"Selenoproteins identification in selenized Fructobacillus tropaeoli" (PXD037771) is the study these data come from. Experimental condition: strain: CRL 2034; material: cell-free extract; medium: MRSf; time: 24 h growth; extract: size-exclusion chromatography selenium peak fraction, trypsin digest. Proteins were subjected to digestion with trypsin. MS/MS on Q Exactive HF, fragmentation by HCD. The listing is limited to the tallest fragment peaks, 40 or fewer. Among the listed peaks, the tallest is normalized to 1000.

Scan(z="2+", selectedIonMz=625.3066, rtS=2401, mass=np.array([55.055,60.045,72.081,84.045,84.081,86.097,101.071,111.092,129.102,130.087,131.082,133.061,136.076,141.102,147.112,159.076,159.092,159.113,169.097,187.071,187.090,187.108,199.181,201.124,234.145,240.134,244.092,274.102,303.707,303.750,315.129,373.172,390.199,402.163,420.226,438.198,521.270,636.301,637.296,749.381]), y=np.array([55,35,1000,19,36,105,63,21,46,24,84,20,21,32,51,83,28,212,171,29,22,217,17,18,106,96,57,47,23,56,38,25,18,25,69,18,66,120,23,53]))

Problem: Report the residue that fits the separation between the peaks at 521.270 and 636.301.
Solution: Between the peaks lies a gap of 115.031, matching aspartate (D), for which the residue mass is 115.027.

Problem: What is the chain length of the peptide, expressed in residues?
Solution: 11 residues long.

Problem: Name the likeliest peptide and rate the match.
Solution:
1) VSADQIDTWSK - 0.99

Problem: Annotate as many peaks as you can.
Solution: V immonium = 72.081 | b2 = 187.108 | a2 = 159.113 | b2-H2O = 169.097 | y5 = 636.301 | y2 = 234.145 | L/I immonium = 86.097 | b3-H2O = 240.134 | SA-CO internal = 131.082 | SA internal = 159.076 | y3 = 420.226 | y4 = 521.270 | Q immonium = 101.071 | DQ internal = 244.092 | y6 = 749.381 | y1 = 147.112 | SAD internal = 274.102 | y1-H2O = 129.102 | ADQ internal = 315.129 | K-NH3 immonium = 84.081 | S immonium = 60.045 | AD internal = 187.071 | W immonium = 159.092 | SADQ internal = 402.163 | b4 = 373.172 | y1-NH3 = 130.087 | Q-NH3 immonium = 84.045

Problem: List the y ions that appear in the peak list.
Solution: y1, y2, y3, y4, y5 and y6.